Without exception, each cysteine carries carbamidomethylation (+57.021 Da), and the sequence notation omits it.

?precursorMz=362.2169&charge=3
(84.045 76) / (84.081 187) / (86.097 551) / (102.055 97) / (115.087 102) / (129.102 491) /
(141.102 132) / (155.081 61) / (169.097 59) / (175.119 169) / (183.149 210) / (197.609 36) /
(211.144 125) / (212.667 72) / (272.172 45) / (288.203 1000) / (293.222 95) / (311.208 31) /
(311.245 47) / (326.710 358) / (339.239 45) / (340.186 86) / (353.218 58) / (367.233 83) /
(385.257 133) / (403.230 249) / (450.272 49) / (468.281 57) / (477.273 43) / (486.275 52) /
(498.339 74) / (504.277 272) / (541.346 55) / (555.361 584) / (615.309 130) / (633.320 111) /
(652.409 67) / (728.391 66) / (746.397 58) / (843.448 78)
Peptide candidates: {"LKPLETDLR": "99%"}
Modified residues: none
Theoretical neutral mass: 1083.6288 Da
Error: +0.1 ppm
Share of listed intensity explained: 59%
Backbone bonds with an ion: 8 of 8
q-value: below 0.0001
Taxon: Sordaria macrospora
Measured neutral mass: 1083.629 Da
Assignments:
(84.045 76) = immonium E-H2O / (84.081 187) = immonium K-NH3 / (86.097 551) = immonium L/I / (102.055 97) = immonium E / (115.087 102) = n/a / (129.102 491) = n/a /
(141.102 132) = n/a / (155.081 61) = n/a / (169.097 59) = n/a / (175.119 169) = y1 / (183.149 210) = int. PL-CO / (197.609 36) = n/a /
(211.144 125) = int. PL / (212.667 72) = n/a / (272.172 45) = n/a / (288.203 1000) = y2 / (293.222 95) = n/a / (311.208 31) = n/a /
(311.245 47) = a3 / (326.710 358) = n/a / (339.239 45) = b3 / (340.186 86) = int. PLE / (353.218 58) = n/a / (367.233 83) = n/a /
(385.257 133) = n/a / (403.230 249) = y3 / (450.272 49) = n/a / (468.281 57) = int. KPLE / (477.273 43) = y8-H2O++ / (486.275 52) = y8++ /
(498.339 74) = n/a / (504.277 272) = y4 / (541.346 55) = n/a / (555.361 584) = n/a / (615.309 130) = y5-H2O / (633.320 111) = y5 /
(652.409 67) = n/a / (728.391 66) = y6-H2O / (746.397 58) = y6 / (843.448 78) = y7

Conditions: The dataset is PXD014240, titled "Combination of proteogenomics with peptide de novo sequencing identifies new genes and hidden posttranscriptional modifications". The biological source of the sample is Sordaria macrospora. Experimental condition: strain: R19027 (wild type); genotype: wild type; genome: PRJNA391581; material: mycelium; time: 7 days; medium: BMM liquid medium; method: trypsin digestion, pH 8. The peptides come from proteins digested with trypsin.